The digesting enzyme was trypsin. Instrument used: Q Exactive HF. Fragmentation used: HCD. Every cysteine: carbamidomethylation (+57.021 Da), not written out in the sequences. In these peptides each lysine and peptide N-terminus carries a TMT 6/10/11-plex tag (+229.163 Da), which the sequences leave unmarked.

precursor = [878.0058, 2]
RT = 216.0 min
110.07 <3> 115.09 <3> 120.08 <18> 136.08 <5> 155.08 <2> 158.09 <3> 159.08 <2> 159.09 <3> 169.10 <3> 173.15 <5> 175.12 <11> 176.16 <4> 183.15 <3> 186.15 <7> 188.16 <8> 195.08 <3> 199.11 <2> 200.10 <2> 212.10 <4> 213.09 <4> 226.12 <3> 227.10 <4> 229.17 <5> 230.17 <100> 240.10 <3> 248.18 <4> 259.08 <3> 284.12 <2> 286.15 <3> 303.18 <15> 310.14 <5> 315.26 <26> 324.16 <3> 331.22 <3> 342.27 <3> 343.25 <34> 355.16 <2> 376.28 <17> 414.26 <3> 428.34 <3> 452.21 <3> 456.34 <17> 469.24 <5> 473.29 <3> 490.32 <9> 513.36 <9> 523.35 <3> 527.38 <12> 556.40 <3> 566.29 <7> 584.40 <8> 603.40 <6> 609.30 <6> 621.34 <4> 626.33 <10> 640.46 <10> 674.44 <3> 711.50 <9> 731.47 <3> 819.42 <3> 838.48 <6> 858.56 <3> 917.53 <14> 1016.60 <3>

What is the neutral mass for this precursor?
Subtract 1.00728 from the m/z and multiply the result by 2: 1753.997 Da.

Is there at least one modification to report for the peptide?
No modifications to list.

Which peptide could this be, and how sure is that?
ILGAFADVLPPEQR
Chance of being right: 0.99

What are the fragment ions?
imm F = 120.08; y1-17 = 158.09; y1 = 175.12; intact tag = 230.17; y2-17 = 286.15; y2 = 303.18; a1 = 315.26; internal PPE = 324.16; b1 = 343.25; internal PEQ = 355.16; a2 = 428.34; internal PPEQ = 452.21; b2 = 456.34; b3 = 513.36; a4 = 556.40; b4 = 584.40; y5-17 = 609.30; y5 = 626.33; b5 = 731.47; y7 = 838.48; b7 = 917.53; b8 = 1016.60

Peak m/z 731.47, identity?
m/z 731.47 = b5; the first 5 residues (ILGAF), charge 1+.

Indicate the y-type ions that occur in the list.
y1, y2, y5 and y7.